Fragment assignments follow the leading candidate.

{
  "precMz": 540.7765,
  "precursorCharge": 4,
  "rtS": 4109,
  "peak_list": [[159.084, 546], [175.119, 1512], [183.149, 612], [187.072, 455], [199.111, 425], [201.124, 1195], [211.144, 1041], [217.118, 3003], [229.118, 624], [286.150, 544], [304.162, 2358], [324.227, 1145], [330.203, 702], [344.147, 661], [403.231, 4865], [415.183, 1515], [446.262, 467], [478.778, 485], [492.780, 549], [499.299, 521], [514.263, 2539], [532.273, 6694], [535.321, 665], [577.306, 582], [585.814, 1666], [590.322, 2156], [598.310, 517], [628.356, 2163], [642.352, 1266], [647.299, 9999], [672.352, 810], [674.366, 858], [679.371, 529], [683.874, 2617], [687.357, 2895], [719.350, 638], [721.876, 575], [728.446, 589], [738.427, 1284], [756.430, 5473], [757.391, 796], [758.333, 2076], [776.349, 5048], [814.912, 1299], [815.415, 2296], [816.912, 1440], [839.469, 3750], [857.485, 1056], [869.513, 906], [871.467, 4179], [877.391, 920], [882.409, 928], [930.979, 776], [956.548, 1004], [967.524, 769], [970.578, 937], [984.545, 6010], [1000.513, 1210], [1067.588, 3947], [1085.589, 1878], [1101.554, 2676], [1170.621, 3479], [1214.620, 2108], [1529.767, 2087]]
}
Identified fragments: 175.119 = y1, 304.162 = y2, 403.231 = y3, 532.273 = y4, 647.299 = y5, 776.349 = y6, 877.391 = y7, 816.912 = y14++, 930.979 = y16++, 187.072 = b2, 415.183 = b4, 984.545 = b9, 492.780 = b9++, 1170.621 = b11, 585.814 = b11++, 642.352 = b12++, 757.391 = b14++, 814.912 = b15++, 286.150 = y2-H2O, 514.263 = y4-H2O, 758.333 = y6-H2O, 967.524 = b9-NH3, 683.874 = b13-H2O++, 956.548 = a9, 201.124 = int DI-CO, 229.118 = int DI, 344.147 = int DID, 815.415 = b15++ M+1
Suggested sequence: ADIDLTKRAGELTEDEVER
Assignment confidence: 99%
Molecular formula: C89H150N26O36
Precursor mass error: +2.9 ppm
Intensity explained: 54%
Bonds covered: 13 of 18
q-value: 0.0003
Neutral mass: 2159.077 Da
Residues whose order the peaks leave open: A1-D2, T6-A9, G10-E11

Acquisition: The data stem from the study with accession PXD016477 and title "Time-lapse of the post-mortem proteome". The sample was obtained from Mus musculus. Experimental condition: strain: CBB6F1; material: mandible (dentary); genotype: wild type; treatment: post-mortem at 21 °C; time: 24 h post-mortem. Peptides were produced with trypsin as the protease. The measurements were made on Q Exactive.